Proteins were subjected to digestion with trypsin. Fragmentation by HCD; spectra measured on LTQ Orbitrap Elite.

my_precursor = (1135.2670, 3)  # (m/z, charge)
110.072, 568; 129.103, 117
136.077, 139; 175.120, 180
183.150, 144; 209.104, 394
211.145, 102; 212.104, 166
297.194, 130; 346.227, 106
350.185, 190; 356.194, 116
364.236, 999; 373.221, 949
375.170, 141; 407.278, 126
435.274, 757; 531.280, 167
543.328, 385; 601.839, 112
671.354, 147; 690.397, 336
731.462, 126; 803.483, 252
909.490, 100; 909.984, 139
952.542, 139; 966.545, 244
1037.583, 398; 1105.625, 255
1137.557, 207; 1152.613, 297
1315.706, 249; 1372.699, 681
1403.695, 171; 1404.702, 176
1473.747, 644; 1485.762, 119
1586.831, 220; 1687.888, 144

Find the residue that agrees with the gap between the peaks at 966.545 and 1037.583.
The match is alanine (A): gap 71.038, residue mass 71.037.

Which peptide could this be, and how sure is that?
LLHAPAKPNYPIATNDTLTGYDAYLFGIPTR
Conf.: secure, 99%

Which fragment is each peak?
364.24: b3; 373.22: y3; 435.27: b4; 1372.70: y12; 1473.75: y13; 110.07: Imm-H; 1037.58: y9; 209.10: int. HA; 543.33: y5; 690.40: y6; 1152.61: y10; 1105.63: b10; 803.48: y7; 966.55: y8; 1586.83: y14; 175.12: y1; 212.10: int. PN; 671.35: int. PAKPNY; 183.15: int. PI-CO; 1687.89: y15; 375.17: int. PNY; 909.98: b17^2+ M+1; 136.08: Imm-Y; 297.19: int. PAK; 407.28: a4; 731.46: b7; 356.19: y3-NH3; 601.84: b11^2+; 346.23: b3-H2O; 211.15: int. PI; 909.49: b17^2+

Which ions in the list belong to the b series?
b3, b4, b7, b10, b11 and b17.